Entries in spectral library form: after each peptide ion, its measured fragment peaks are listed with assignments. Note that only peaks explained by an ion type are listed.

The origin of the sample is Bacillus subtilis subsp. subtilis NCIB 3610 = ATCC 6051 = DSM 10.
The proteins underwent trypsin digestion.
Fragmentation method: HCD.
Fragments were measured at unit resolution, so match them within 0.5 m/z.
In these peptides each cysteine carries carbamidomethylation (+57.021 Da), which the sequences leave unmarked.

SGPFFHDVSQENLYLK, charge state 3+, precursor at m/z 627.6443
214.2 | 5.3 a3
389.2 | 34.3 b4
423.1 | 10.9 y3
650.3 | 100.0 y5
651.2 | 25.2 y5+i
Estimated confidence: 98%